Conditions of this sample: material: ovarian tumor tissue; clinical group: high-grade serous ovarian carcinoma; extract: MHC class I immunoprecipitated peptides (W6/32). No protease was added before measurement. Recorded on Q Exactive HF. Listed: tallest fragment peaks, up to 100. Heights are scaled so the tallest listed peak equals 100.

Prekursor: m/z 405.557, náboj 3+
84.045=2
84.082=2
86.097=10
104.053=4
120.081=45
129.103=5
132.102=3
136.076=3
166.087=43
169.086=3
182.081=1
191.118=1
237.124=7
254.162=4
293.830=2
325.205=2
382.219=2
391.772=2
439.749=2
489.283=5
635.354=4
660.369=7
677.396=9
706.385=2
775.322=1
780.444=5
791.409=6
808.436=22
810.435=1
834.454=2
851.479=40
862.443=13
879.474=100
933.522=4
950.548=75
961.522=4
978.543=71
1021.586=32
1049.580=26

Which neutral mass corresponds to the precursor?
Taking the proton mass 1.00728 off the m/z and then multiplying by 3 gives 1213.649 Da.

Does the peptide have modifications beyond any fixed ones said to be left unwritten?
No modifications to list.

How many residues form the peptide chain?
Residue count: 10.

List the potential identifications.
{"RLRNHMAVAF": "high, 99%"}

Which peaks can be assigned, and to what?
879.474 b7, 950.548 a8, 978.543 b8, 120.081 imm. F, 166.087 y1, 851.479 a7, 1021.586 a9, 1049.580 b9, 808.436 b6, 862.443 b7-NH3, 86.097 imm. L/I, 677.396 b5, 237.124 y2, 660.369 b5-NH3, 791.409 b6-NH3, 780.444 a6, 961.522 b8-NH3, 104.053 imm. M

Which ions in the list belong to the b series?
b5, b6, b7, b8 and b9.

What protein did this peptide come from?
Cytochrome c oxidase subunit 6C (COX6C, P09669), residues 18 to 27.

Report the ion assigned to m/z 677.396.
m/z 677.396 = b5; the first 5 residues (RLRNH), charge 1+.